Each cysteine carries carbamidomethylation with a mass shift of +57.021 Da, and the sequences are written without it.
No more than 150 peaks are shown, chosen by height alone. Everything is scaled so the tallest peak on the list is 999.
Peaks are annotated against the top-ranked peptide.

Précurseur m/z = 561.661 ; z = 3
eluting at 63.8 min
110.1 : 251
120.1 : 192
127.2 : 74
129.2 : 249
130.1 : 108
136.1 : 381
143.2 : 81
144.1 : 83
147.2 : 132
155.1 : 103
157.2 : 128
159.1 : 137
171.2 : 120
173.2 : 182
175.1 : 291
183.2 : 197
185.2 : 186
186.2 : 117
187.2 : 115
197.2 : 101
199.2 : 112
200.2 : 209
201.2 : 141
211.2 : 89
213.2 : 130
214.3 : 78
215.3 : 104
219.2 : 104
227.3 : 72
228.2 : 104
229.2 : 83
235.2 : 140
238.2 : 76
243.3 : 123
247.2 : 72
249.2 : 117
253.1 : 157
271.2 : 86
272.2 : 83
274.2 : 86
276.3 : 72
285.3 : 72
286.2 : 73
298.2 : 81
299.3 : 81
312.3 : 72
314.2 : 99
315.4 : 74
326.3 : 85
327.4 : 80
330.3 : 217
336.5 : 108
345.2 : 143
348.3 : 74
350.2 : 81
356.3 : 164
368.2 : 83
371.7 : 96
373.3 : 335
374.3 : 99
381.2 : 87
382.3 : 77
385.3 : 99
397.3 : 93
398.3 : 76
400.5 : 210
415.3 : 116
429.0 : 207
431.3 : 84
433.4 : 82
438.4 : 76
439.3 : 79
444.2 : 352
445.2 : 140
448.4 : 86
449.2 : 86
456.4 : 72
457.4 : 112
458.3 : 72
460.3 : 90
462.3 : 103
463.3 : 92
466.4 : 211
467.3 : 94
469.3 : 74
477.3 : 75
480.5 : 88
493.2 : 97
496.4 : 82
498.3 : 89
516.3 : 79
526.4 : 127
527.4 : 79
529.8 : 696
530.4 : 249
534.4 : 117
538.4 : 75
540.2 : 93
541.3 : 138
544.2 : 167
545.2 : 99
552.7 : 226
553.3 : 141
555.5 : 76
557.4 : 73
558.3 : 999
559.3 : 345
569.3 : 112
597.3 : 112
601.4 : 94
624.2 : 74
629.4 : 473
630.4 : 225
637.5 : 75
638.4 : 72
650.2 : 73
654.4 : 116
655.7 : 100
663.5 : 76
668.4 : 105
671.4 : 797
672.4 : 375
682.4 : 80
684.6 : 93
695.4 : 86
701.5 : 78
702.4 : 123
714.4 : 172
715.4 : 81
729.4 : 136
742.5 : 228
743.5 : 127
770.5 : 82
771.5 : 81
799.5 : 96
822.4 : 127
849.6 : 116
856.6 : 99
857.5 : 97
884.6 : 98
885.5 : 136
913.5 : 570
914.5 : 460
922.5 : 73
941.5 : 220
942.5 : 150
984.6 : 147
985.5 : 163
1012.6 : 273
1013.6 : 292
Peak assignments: 175.1: y1 +R, 276.3: y2 +T, 373.3: y3 +P, 444.2: y4 +A, 558.3: y5 +N, 671.4: y6 +I, 770.5: y7 +V, 884.6: y9 +GG, 941.5: y10 +G, 466.4: b4, 629.4: b5 +Y, 742.5: b6 +L, 799.5: b7 +G, 856.6: b8 +G, 429.0: b8 2+, 913.5: b9 +G, 457.4: b9 2+, 1012.6: b10 +V, 157.2: y1-H2O, 356.3: y3-NH3, 541.3: y5-NH3, 654.4: y6-NH3, 129.2: a1, 438.4: a4, 448.4: b4-H2O or b9-H2O 2+, 136.1: immonium Y, 374.3: y3 13C, 445.2: y4 13C, 559.3: y5 13C, 630.4: b5 13C, 672.4: y6 13C, 743.5: b6 13C, 942.5: y10 13C
Interpretation: RPVLYLGGGVINAPTR (99%)
Modified residues: none
Elemental formula: C76H127N23O20
Explained intensity: 38%
Cleavages seen: 12 of 15
Neutral mass: 1681.961 Da
Residues whose order the peaks leave open: R1-L4

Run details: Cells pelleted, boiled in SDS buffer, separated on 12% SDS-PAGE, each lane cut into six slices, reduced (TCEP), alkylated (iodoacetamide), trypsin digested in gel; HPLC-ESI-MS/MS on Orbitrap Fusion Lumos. The sample: organism: Salmonella enterica serovar Typhimurium; material: cells; medium: M9CA medium with glucose. Digestion enzyme: trypsin. Spectra were acquired on Orbitrap Fusion Lumos. MS2 resolution: low (0.5 m/z tolerance).